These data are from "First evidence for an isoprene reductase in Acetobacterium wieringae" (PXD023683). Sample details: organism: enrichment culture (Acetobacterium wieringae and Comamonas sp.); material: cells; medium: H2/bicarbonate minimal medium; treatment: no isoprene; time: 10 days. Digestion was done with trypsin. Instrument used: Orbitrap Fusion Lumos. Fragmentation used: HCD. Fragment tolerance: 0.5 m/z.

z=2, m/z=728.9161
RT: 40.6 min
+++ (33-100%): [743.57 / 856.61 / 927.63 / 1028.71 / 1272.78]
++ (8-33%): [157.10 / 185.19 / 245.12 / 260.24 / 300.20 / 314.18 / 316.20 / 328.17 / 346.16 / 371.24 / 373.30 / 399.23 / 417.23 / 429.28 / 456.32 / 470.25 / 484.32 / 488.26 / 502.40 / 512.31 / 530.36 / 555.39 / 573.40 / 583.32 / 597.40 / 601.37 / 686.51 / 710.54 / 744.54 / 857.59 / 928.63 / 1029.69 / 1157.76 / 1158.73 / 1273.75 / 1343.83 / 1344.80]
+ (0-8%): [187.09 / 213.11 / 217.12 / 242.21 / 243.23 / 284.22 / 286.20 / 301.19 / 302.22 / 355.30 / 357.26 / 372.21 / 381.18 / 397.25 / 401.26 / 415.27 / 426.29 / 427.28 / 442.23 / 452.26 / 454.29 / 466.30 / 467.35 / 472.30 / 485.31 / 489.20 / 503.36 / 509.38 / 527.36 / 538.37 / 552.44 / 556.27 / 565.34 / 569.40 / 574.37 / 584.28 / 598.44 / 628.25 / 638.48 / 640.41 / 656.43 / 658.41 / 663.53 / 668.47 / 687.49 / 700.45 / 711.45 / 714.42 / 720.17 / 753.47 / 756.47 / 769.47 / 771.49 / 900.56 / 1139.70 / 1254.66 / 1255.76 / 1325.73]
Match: IADETALGLAEILK (0.99)
Formula: C65H113N15O22
Precursor mass error: -0.6 ppm
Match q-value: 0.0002
Measured neutral mass: 1455.818 Da
Fragment annotation:
* 157.10 = a2+
* 185.19 = b2+
* 242.21 = y2-H2O+
* 260.24 = y2+
* 300.20 = b3+
* 355.30 = y3-H2O+
* 373.30 = y3+
* 401.26 = a4+
* 429.28 = b4+
* 484.32 = y4-H2O+
* 502.40 = y4+
* 503.36 = y4+ 13C
* 512.31 = b5-H2O+
* 530.36 = b5+
* 555.39 = y5-H2O+
* 573.40 = y5+
* 574.37 = y5+ 13C
* 583.32 = b6-H2O+
* 601.37 = b6+
* 668.47 = y6-H2O+
* 686.51 = y6+
* 687.49 = y6+ 13C
* 714.42 = b7+
* 743.57 = y7+
* 744.54 = y7+ 13C
* 753.47 = b8-H2O+
* 771.49 = b8+
* 856.61 = y8+
* 857.59 = y8+ 13C
* 927.63 = y9+
* 928.63 = y9+ 13C
* 1028.71 = y10+
* 1029.69 = y10+ 13C
* 1139.70 = y11-H2O+
* 1157.76 = y11+
* 1158.73 = y11+ 13C
* 1254.66 = y12-H2O+
* 1272.78 = y12+
* 1273.75 = y12+ 13C
* 1325.73 = y13-H2O+
* 1343.83 = y13+
* 1344.80 = y13+ 13C